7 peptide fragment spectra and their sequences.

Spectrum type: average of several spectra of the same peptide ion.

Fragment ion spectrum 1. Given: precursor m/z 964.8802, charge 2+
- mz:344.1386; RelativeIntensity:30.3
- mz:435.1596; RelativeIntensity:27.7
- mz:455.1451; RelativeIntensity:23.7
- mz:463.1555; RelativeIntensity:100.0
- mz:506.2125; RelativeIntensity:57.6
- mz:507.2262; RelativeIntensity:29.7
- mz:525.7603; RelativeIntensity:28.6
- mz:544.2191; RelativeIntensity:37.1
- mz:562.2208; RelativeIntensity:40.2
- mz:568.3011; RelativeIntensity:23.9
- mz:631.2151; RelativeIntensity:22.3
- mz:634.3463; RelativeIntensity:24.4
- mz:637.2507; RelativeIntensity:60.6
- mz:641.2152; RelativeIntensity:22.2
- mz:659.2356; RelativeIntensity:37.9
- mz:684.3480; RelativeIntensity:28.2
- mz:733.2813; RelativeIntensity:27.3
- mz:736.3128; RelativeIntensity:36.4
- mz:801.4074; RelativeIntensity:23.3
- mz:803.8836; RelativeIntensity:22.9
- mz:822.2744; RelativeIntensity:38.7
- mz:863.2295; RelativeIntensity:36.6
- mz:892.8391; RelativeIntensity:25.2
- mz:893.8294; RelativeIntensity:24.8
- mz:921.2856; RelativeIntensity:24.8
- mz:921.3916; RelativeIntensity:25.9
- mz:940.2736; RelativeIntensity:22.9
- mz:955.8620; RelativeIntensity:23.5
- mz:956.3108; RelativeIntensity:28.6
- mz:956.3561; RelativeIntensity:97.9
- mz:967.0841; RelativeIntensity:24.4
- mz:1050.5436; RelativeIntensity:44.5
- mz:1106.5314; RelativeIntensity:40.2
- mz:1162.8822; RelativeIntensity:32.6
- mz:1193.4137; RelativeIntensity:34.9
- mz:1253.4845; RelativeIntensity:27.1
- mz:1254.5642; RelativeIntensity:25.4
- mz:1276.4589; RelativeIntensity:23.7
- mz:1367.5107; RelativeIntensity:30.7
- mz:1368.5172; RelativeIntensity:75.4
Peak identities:
y4	506.2125
y5	637.2507
y6	736.3128
y8	921.3916
y12	1367.5107
y16^2	892.8391
b5	463.1555
b6	562.2208
b8	733.2813
b12	1193.4137
b7-NH3	659.2356
a5	435.1596
precursor-H2O^2	955.8620
precursor-NH3^2	956.3561
Proposed sequence: GSSC[+57.0215]AVNGC[+57.0215]DANVMSDER
Conf.: 0.99
Formula: C71H117N25O32S3

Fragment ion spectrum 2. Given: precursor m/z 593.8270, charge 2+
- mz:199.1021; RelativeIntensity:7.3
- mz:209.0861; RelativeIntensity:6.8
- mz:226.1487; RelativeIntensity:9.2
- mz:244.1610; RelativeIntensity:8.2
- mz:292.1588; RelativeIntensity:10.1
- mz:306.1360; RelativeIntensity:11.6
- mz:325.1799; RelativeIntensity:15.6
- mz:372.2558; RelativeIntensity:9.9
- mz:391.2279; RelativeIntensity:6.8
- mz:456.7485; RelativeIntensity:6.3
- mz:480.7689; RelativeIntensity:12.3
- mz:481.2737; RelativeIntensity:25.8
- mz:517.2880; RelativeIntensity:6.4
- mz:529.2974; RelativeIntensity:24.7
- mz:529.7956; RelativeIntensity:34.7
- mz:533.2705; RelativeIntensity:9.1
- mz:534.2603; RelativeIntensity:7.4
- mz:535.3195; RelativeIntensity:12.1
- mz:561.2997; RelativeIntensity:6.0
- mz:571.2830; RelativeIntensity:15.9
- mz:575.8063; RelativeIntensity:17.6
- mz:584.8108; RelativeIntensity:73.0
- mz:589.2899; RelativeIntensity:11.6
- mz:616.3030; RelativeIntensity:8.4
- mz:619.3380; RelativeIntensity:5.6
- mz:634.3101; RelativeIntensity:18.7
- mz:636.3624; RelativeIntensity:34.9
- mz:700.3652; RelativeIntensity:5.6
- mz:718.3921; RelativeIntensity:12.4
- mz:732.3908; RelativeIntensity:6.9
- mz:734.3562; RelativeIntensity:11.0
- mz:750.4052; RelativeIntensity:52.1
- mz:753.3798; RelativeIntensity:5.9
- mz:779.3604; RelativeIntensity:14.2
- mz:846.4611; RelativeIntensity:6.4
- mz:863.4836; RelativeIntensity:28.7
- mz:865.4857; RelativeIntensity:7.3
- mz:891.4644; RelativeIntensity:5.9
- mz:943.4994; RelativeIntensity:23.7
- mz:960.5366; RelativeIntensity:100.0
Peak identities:
y2	244.1610
y3	372.2558
y4	535.3195
y5	636.3624
y6	750.4052
y7	863.4836
y8	960.5366
y8^2	480.7689
y9^2	529.2974
y2-H2O	226.1487
y5-NH3	619.3380
y6-H2O	732.3908
y7-NH3	846.4611
b2-H2O	209.0861
b3-H2O	306.1360
b5-H2O	533.2705
b6-H2O	634.3101
a2	199.1021
precursor-H2O^2	584.8108
int(YK)	292.1588
int(PLN)	325.1799
int(PLNTY)	589.2899
Proposed sequence: EPPLNTYKPK
Conf.: 0.99
Formula: C55H87N13O16

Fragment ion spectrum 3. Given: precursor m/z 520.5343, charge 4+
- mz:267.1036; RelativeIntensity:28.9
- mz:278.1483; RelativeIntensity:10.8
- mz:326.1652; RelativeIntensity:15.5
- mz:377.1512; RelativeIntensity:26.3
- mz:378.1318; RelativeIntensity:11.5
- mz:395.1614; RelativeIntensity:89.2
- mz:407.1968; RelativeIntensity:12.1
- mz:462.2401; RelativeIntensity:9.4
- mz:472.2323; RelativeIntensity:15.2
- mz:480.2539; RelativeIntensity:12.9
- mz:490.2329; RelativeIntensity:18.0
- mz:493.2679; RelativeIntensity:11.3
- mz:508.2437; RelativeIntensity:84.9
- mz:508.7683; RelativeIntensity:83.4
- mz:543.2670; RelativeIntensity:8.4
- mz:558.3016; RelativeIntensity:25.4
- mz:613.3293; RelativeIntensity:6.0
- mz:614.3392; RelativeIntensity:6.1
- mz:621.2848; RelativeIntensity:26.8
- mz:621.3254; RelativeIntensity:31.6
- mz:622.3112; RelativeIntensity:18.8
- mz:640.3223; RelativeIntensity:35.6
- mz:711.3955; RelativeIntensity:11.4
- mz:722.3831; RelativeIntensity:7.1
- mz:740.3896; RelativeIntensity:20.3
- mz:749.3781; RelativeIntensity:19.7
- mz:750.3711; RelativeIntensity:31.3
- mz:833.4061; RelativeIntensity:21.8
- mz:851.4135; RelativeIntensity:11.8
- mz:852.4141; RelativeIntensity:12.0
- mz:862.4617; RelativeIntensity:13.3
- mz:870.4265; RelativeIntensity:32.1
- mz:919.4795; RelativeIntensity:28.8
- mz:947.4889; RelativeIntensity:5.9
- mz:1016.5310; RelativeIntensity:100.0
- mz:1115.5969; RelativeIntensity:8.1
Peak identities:
y2	278.1483
y5	621.2848
y6	749.3781
y7	862.4617
y8	919.4795
y9	1016.5310
y9^2	508.7683
y10	1115.5969
y10^2	558.3016
b2	267.1036
b3	395.1614
b4	508.2437
b5	621.3254
b6	750.3711
b7	851.4135
b3-H2O	377.1512
b3-NH3	378.1318
b4-H2O	490.2329
b7-H2O	833.4061
a4	480.2539
a6	722.3831
int(KDEV)	472.2323
int(PGLKDE)	640.3223
b7 M+1	852.4141
Proposed sequence: EHQIIETLVPGLKDEVMK
Conf.: 0.99
Formula: C92H155N23O29S

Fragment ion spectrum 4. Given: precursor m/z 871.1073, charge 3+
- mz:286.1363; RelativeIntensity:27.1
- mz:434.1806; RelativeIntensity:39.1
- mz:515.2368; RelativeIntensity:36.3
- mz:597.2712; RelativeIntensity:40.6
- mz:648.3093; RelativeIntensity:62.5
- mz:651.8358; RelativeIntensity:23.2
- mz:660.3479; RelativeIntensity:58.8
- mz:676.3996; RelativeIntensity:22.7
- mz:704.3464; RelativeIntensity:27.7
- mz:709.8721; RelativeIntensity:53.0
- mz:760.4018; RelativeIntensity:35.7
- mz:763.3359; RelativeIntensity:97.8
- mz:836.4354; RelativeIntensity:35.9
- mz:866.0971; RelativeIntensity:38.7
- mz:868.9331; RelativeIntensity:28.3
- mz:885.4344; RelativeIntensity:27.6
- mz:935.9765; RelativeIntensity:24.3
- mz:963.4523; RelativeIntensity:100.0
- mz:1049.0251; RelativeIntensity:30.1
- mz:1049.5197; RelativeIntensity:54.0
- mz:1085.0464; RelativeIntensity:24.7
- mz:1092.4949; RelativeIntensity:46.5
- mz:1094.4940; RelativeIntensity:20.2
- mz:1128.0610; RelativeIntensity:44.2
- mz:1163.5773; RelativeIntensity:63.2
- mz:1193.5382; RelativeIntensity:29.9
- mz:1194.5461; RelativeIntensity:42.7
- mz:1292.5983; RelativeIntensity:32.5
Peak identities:
y3	434.1806
y5	648.3093
y6	763.3359
y8	963.4523
y9	1092.4949
y10	1193.5382
y10^2	597.2712
y11	1292.5983
y15^2	885.4344
y18^2	1049.0251
y20^2	1128.0610
y21^2	1163.5773
b3	286.1363
b6	515.2368
b13^2	660.3479
b14^2	709.8721
b15^2	760.4018
b13-NH3^2	651.8358
y18^2 M+1	1049.5197
y10 M+1	1194.5461
Proposed sequence: GDIASADLVNHLLVTESIDTIMHF
Conf.: 0.90
Formula: C115H183N29O38S

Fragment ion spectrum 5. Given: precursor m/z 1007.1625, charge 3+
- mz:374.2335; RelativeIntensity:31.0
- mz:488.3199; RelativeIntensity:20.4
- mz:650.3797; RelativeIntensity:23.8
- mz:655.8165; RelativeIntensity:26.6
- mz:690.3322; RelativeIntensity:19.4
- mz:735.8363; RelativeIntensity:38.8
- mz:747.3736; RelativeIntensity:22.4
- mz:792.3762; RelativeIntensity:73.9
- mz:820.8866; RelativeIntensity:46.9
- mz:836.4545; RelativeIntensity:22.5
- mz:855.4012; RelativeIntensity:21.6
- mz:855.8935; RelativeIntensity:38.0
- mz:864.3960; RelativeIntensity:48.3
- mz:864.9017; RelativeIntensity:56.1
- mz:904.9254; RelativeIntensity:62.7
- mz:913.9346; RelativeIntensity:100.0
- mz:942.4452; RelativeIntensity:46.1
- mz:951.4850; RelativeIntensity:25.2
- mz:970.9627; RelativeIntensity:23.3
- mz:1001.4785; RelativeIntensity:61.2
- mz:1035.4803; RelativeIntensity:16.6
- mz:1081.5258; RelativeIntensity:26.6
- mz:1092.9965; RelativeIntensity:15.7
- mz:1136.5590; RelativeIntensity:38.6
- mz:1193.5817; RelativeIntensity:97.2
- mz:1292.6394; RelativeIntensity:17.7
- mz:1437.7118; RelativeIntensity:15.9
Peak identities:
y4	374.2335
y6	650.3797
y7	836.4545
y8	951.4850
y10	1136.5590
y11	1193.5817
y12	1292.6394
y13^2	690.3322
y16^2	855.4012
b10	1081.5258
b12^2	655.8165
b13^2	735.8363
b14^2	792.3762
b15^2	820.8866
b16^2	864.3960
b17^2	913.9346
b18^2	942.4452
b19^2	970.9627
b16-NH3^2	855.8935
b17-H2O^2	904.9254
precursor-NH3^3	1001.4785
b16^2 M+1	864.9017
Proposed sequence: FSTITHHASVTQC[+57.0215]LGSVGGQDWYLGVAK
Conf.: 0.90
Formula: C134H203N37O41S

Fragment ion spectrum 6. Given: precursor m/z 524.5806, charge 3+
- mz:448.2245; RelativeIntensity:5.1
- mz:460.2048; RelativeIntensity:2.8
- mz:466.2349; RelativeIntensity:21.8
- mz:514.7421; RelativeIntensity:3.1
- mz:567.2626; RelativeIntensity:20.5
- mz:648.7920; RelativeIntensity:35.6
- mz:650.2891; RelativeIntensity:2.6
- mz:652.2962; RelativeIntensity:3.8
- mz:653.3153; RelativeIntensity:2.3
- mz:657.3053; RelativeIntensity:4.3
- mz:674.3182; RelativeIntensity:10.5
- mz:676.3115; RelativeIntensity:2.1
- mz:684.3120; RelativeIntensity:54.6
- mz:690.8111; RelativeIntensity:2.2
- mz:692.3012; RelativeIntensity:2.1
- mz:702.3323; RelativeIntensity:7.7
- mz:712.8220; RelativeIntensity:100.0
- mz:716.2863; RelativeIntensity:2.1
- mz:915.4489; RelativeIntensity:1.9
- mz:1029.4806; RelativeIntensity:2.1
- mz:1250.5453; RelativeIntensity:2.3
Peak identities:
y3	448.2245
y5	674.3182
y7^2	466.2349
y9^2	567.2626
y10^2	648.7920
y11^2	684.3120
y12^2	712.8220
y8-H2O^2	514.7421
int(SDTR)	460.2048
Proposed sequence: FGAYSDTRPELC[+57.0215]R
Conf.: 0.99
Formula: C67H102N20O22S

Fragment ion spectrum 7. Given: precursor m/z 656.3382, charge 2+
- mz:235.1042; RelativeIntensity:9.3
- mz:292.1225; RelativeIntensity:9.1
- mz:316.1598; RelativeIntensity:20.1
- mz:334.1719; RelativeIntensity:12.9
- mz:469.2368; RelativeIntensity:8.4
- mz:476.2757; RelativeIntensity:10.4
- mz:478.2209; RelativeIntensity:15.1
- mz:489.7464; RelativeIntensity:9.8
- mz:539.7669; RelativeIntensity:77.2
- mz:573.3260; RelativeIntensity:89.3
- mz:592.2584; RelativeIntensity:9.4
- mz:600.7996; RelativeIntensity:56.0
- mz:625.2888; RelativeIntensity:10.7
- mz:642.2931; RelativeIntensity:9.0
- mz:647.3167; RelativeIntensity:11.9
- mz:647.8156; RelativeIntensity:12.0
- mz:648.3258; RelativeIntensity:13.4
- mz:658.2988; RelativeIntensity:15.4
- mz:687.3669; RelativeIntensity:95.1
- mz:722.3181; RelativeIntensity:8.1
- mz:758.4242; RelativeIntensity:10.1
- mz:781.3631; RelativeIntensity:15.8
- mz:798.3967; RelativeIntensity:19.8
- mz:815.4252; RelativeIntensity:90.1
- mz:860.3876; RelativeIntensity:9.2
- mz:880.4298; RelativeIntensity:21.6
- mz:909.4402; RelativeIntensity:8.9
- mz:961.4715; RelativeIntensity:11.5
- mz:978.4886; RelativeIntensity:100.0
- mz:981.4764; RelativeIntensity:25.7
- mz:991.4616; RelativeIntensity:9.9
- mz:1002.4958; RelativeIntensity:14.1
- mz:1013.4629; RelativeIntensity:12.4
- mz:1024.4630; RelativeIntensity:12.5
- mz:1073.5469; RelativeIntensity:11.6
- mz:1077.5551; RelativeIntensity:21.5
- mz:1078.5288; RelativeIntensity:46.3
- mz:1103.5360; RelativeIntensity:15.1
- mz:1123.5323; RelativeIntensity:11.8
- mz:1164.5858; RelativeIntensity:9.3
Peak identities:
y4	476.2757
y5	573.3260
y6	687.3669
y7	815.4252
y8	978.4886
y8^2	489.7464
y9	1077.5551
y10	1164.5858
b2	235.1042
b3	334.1719
b5	625.2888
y7-NH3	798.3967
y8-NH3	961.4715
b3-H2O	316.1598
precursor-H2O^2	647.3167
precursor-NH3^2	647.8156
int(YQ)	292.1225
int(SVYQ)	478.2209
precursor-NH3^2 M+1	648.3258
Proposed sequence: FSVYQNPSLTR
Conf.: 0.99
Formula: C59H90N16O18

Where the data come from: The sample material stems from Zea mays. Fragmentation was done with CID.